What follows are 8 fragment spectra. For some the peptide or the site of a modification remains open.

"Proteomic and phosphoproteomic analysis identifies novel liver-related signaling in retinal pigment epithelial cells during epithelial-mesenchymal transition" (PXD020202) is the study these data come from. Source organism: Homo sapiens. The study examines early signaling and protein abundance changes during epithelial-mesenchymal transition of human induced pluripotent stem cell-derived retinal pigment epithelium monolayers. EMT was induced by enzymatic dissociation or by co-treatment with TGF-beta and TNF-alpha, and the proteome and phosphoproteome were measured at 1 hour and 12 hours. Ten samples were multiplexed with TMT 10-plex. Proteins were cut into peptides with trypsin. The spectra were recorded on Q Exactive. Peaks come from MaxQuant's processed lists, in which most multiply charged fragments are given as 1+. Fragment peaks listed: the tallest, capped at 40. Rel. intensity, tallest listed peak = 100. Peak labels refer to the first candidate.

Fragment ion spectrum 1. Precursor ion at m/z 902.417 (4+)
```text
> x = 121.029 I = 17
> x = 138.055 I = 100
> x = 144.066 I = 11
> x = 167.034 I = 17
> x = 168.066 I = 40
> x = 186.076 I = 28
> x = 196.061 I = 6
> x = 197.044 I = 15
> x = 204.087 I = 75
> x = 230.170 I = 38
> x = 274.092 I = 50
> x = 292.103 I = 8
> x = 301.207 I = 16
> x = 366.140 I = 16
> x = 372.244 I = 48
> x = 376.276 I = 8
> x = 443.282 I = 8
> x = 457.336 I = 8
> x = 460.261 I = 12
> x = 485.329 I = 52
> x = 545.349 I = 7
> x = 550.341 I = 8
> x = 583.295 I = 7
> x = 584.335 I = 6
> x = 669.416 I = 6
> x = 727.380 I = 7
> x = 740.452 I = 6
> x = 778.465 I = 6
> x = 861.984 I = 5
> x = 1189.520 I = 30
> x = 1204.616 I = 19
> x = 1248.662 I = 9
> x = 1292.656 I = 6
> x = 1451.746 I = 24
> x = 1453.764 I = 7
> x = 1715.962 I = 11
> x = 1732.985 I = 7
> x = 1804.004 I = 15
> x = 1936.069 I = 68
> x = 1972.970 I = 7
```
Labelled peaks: 376.276 -> y1, 550.341 -> y3, 1248.662 -> y10, 301.207 -> b1, 372.244 -> b2, 485.329 -> b3, 669.416 -> b5, 740.452 -> b6, 457.336 -> a3, 138.055 -> ox HexNAc fragment, 144.066 -> ox HexNAc fragment, 168.066 -> ox HexNAc-2H2O, 186.076 -> ox HexNAc-H2O, 204.087 -> ox HexNAc, 274.092 -> ox NeuAc-H2O, 292.103 -> ox NeuAc, 366.140 -> ox HexHexNAc, 1732.985 -> Y0, 1936.069 -> Y1, 230.170 -> tag ion
Call: (tmt)-AAIPSALDTN(HexNAc3Hex6NeuAc1)SSK(tmt) via the M+1 peak (prob. 90%)
Cleavages seen: 7 of 12
Protein: Galectin-3-binding protein (LGALS3BP, Q08380)
Residues: 542-554
Taxon: Homo sapiens
Observed mass: 3605.639 Da (M+1 peak)

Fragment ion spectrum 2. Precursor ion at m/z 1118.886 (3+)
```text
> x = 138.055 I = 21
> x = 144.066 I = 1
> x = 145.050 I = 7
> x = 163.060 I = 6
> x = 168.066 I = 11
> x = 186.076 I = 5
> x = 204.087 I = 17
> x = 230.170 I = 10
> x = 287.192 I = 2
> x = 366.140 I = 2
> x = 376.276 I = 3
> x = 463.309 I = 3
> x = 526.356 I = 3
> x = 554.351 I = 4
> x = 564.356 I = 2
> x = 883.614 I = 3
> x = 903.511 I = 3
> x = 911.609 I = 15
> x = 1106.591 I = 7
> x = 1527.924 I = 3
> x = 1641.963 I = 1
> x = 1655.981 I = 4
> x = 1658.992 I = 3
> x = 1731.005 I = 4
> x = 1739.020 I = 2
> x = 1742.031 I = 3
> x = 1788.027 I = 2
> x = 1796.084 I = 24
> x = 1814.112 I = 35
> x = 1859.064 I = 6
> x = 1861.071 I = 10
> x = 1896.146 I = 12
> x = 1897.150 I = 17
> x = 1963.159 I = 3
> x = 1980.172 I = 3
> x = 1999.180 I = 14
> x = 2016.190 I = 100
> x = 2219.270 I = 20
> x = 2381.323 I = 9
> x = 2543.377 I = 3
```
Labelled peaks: nothing assigned
Call: no reliable match
Observed mass: 3353.636 Da

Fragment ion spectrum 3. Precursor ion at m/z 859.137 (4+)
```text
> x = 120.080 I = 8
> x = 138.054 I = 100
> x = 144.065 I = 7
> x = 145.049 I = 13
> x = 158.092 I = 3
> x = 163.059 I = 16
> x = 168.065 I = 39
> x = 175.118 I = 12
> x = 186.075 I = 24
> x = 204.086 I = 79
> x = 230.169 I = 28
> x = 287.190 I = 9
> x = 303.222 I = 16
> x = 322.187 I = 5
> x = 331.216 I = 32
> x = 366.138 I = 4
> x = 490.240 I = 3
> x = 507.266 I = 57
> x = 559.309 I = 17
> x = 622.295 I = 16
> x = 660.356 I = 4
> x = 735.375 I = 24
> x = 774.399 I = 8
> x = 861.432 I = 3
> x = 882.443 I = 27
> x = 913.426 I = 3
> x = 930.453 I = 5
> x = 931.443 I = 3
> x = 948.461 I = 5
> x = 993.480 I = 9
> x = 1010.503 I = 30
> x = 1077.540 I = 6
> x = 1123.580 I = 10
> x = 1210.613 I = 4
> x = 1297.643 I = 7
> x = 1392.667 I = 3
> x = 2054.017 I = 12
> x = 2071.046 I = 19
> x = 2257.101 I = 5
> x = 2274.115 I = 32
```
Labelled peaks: 175.118 -> y1, 322.187 -> y2, 507.266 -> y4, 622.295 -> y5, 735.375 -> y6, 882.443 -> y7, 1010.503 -> y8, 1123.580 -> y9, 1210.613 -> y10, 1297.643 -> y11, 331.216 -> b1, 559.309 -> b3, 660.356 -> b4, 774.399 -> b5, 861.432 -> b6, 948.461 -> b7, 158.092 -> y1-NH3, 490.240 -> y4-NH3, 993.480 -> y8-NH3, 930.453 -> b7-H2O, 931.443 -> b7-NH3, 303.222 -> a1, 138.054 -> ox HexNAc fragment, 144.065 -> ox HexNAc fragment, 168.065 -> ox HexNAc-2H2O, 186.075 -> ox HexNAc-H2O, 204.086 -> ox HexNAc, 366.138 -> ox HexHexNAc, 2071.046 -> Y0, 2274.115 -> Y1, 120.080 -> Imm-F, 230.169 -> tag ion
Call: (tmt)-TPMTN(HexNAc2Hex5Fuc1)SSIQFLDNAFR (prob. 90%)
Cleavages seen: 13 of 15
Protein: N-acetylglucosamine-6-sulfatase (GNS, P15586)
Residues: 275-290
Taxon: Homo sapiens
Observed mass: 3432.519 Da

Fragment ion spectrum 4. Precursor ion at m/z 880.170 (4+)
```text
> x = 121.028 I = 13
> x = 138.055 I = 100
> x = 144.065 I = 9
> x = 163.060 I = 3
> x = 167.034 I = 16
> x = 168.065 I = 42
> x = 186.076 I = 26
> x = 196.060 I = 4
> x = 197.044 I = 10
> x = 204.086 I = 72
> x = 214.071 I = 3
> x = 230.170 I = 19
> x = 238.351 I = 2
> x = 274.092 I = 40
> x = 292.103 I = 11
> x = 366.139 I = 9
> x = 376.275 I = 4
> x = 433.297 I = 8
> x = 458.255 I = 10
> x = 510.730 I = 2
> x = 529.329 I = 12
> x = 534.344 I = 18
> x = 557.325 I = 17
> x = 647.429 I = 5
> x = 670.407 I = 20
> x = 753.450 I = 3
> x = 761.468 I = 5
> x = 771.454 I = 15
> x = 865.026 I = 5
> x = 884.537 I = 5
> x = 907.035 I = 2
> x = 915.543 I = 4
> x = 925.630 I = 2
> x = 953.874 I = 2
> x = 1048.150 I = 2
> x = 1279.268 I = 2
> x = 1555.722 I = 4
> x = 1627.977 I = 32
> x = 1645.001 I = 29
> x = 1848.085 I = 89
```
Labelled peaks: 376.275 -> y1, 433.297 -> y2, 534.344 -> y3, 647.429 -> y4, 761.468 -> y5, 458.255 -> b2, 557.325 -> b3, 670.407 -> b4, 771.454 -> b5, 884.537 -> b6, 753.450 -> b5-H2O, 529.329 -> a3, 138.055 -> ox HexNAc fragment, 144.065 -> ox HexNAc fragment, 168.065 -> ox HexNAc-2H2O, 186.076 -> ox HexNAc-H2O, 204.086 -> ox HexNAc, 274.092 -> ox NeuAc-H2O, 292.103 -> ox NeuAc, 366.139 -> ox HexHexNAc, 1645.001 -> Y0, 1848.085 -> Y1, 230.170 -> tag ion
Call: (tmt)-NNVITLN(HexNAc3Hex6NeuAc1)ITGK(tmt) (prob. 90%)
Cleavages seen: 9 of 10
Protein: Beta-galactosidase (GLB1, P16278)
Residues: 458-468
Taxon: Homo sapiens
Observed mass: 3516.651 Da

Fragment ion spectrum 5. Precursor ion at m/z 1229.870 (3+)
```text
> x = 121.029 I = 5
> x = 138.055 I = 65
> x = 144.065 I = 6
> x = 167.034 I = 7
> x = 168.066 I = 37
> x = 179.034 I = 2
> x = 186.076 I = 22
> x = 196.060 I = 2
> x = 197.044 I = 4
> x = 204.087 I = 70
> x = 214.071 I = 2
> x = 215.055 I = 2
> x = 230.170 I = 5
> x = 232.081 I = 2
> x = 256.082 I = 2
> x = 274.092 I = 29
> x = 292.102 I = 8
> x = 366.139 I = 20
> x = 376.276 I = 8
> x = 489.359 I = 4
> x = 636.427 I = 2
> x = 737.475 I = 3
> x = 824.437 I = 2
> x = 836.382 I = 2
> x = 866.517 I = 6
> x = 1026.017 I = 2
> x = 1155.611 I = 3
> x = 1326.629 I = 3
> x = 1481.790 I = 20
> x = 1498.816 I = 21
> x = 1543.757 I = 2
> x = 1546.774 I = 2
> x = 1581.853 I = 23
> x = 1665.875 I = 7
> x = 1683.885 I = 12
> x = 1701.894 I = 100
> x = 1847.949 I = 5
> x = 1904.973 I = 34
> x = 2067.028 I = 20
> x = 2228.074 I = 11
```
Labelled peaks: 376.276 -> y1, 489.359 -> y2, 636.427 -> y3, 737.475 -> y4, 866.517 -> y5, 1155.611 -> y8, 138.055 -> ox HexNAc fragment, 144.065 -> ox HexNAc fragment, 168.066 -> ox HexNAc-2H2O, 186.076 -> ox HexNAc-H2O, 204.087 -> ox HexNAc, 274.092 -> ox NeuAc-H2O, 292.102 -> ox NeuAc, 366.139 -> ox HexHexNAc, 1026.017 -> Y2+Fuc²⁺, 1498.816 -> Y0, 1701.894 -> Y1, 1847.949 -> Y1+Fuc, 1904.973 -> Y2, 2067.028 -> Y3, 230.170 -> tag ion
Call: (tmt)-N(HexNAc4Hex4Fuc1NeuAc2)SSDETFLK(tmt) (prob. 90%)
Cleavages seen: 6 of 8
Protein: Transmembrane glycoprotein NMB (GPNMB, Q14956)
Residues: 249-257
Taxon: Homo sapiens
Observed mass: 3686.588 Da

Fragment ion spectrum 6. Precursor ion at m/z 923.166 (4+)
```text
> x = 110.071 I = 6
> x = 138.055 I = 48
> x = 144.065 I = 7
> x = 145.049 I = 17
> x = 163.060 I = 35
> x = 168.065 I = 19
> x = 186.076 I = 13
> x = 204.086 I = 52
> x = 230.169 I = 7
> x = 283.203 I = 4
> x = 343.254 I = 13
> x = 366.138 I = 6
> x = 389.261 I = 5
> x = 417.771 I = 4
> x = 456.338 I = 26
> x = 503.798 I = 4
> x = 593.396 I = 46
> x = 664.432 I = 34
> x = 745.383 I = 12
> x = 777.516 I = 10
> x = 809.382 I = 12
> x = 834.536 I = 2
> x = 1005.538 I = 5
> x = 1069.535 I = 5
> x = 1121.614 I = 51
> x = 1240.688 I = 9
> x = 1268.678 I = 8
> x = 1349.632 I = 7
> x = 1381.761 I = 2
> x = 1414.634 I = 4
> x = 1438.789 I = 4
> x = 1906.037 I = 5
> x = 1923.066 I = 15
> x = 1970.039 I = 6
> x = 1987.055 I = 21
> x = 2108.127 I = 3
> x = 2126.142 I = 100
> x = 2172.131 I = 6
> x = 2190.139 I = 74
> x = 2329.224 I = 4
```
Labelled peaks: 343.254 -> b1, 456.338 -> b2, 593.396 -> b3, 664.432 -> b4, 777.516 -> b5, 389.261 -> b5²⁺, 834.536 -> b6, 417.771 -> b6²⁺, 503.798 -> b8²⁺, 1121.614 -> b9, 1268.678 -> b10, 1381.761 -> b11, 1438.789 -> b12, 1240.688 -> a10, 138.055 -> ox HexNAc fragment, 144.065 -> ox HexNAc fragment, 168.065 -> ox HexNAc-2H2O, 186.076 -> ox HexNAc-H2O, 204.086 -> ox HexNAc, 366.138 -> ox HexHexNAc, 1987.055 -> Y0, 2190.139 -> Y1, 110.071 -> Imm-H, 230.169 -> tag ion
Call: (tmt)-LLHALGGDDFLGM(ox)LN(HexNAc2Hex8)R (prob. 90%)
Cleavages seen: 11 of 15
Protein: Prenylcysteine oxidase 1 (PCYOX1, Q9UHG3)
Residues: 182-197
Taxon: Homo sapiens
Observed mass: 3688.635 Da

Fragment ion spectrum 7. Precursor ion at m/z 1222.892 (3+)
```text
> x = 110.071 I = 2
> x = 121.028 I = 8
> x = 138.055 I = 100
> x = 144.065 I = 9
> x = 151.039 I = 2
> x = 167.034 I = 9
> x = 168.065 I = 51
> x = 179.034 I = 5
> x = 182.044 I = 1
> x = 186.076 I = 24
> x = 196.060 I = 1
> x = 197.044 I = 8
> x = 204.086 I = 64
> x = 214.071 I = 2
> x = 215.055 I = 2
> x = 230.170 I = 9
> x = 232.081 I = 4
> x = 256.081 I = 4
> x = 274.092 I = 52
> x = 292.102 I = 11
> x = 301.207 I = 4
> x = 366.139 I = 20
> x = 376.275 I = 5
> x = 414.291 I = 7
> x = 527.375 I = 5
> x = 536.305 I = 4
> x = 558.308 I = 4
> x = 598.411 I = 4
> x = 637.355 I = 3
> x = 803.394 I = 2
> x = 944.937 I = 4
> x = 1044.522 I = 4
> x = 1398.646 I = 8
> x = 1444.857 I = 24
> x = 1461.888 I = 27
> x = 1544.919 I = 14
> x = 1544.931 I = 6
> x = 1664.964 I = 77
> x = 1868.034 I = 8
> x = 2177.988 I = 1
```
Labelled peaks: 376.275 -> y1, 536.305 -> y2, 637.355 -> y3, 301.207 -> b1, 414.291 -> b2, 527.375 -> b3, 598.411 -> b4, 138.055 -> ox HexNAc fragment, 144.065 -> ox HexNAc fragment, 168.065 -> ox HexNAc-2H2O, 186.076 -> ox HexNAc-H2O, 204.086 -> ox HexNAc, 274.092 -> ox NeuAc-H2O, 292.102 -> ox NeuAc, 366.139 -> ox HexHexNAc, 1461.888 -> Y0, 1664.964 -> Y1, 1868.034 -> Y2, 230.170 -> tag ion
Call: (tmt)-AIIAN(HexNAc4Hex5NeuAc2)LTC(cam)K(tmt) (prob. 90%)
Cleavages seen: 7 of 8
Protein: Autotaxin (ENPP2, Q13822)
Residues: 407-415
Taxon: Homo sapiens
Observed mass: 3665.654 Da

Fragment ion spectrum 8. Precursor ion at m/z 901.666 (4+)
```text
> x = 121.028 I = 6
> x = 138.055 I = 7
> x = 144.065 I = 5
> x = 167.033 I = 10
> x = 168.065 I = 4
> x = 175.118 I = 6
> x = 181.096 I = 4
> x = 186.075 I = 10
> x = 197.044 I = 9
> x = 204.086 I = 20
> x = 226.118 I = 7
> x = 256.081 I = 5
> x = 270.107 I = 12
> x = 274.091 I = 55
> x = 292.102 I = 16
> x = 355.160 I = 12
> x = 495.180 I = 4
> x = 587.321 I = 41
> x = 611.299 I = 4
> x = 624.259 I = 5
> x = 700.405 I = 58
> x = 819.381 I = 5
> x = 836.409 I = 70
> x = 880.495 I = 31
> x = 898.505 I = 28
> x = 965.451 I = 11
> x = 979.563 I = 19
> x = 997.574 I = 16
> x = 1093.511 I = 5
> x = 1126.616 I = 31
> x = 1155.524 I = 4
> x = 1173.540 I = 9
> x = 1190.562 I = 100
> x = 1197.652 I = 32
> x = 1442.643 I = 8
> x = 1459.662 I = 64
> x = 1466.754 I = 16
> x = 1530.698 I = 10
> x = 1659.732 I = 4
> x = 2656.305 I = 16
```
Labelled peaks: 175.118 -> y1, 611.299 -> y5, 836.409 -> y7, 965.451 -> y8, 1093.511 -> y9, 1190.562 -> y10, 1459.662 -> y13, 1530.698 -> y14, 1659.732 -> y15, 587.321 -> b3, 700.405 -> b4, 898.505 -> b6, 997.574 -> b7, 1126.616 -> b8, 1197.652 -> b9, 1466.754 -> b12, 819.381 -> y7-NH3, 1173.540 -> y10-NH3, 1442.643 -> y13-NH3, 880.495 -> b6-H2O, 979.563 -> b7-H2O, 138.055 -> ox HexNAc fragment, 144.065 -> ox HexNAc fragment, 168.065 -> ox HexNAc-2H2O, 186.075 -> ox HexNAc-H2O, 204.086 -> ox HexNAc, 274.091 -> ox NeuAc-H2O, 292.102 -> ox NeuAc, 2656.305 -> Y0, 226.118 -> int. PQ, 270.107 -> int. PGD, 355.160 -> int. PQE, 624.259 -> int. PGDPQE
Call: (tmt)-LEDLPT(O-HexNAc1Hex1NeuAc2)VEAPGDPQEPQNNAHR (prob. 90%)
Cleavages seen: 12 of 21
Protein: Carbonic anhydrase 9 (CA9, Q16790)
Residues: 110-131
Taxon: Homo sapiens
Observed mass: 3602.635 Da